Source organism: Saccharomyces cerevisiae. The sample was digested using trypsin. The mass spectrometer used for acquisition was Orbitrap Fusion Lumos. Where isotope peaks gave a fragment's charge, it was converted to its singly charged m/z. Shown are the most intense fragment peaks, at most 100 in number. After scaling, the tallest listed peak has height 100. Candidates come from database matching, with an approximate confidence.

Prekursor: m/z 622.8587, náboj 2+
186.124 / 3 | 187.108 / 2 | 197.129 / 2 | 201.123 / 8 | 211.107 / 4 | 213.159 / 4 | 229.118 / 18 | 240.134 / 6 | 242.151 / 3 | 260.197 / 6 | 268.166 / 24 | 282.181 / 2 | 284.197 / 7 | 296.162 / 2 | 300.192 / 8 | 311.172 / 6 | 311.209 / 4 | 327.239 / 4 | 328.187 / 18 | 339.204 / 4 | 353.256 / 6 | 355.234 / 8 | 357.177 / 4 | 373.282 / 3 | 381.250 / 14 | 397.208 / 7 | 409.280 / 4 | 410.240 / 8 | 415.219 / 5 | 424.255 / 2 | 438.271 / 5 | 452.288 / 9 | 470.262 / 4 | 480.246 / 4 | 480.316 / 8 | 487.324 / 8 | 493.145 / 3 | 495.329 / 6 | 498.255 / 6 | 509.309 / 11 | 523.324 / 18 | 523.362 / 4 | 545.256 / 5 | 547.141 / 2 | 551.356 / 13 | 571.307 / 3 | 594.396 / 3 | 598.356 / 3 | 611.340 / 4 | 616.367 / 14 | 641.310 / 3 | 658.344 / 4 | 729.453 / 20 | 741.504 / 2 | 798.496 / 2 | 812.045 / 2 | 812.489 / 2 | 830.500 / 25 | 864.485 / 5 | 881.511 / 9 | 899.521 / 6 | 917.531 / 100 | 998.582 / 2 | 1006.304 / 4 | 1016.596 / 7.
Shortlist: {"[+27.9949]-SLVSTLENILK": "85%"}
Modified residues: formylation on the N-terminus
Calculated mass: 1243.7024 Da
Precursor mass error: +0.4 ppm
Bond coverage: 8 of 10
Species: Saccharomyces cerevisiae
Observed mass: 1243.703 Da
Order taken from the database: S1-L2, L10-K11
Peak identities: 260.20: y2, 373.28: y3, 487.32: y4, 616.37: y5, 729.45: y6, 830.50: y7, 917.53: y8, 1016.60: y9, 229.12: b2, 328.19: b3, 415.22: b4, 598.36: y5-H2O, 812.49: y7-H2O, 899.52: y8-H2O, 998.58: y9-H2O, 211.11: b2-H2O, 397.21: b4-H2O, 498.26: b5-H2O, 611.34: b6-H2O, 201.12: a2, 300.19: a3, 187.11: int VS, 213.16: int LV, 357.18: int LEN, 470.26: int LENI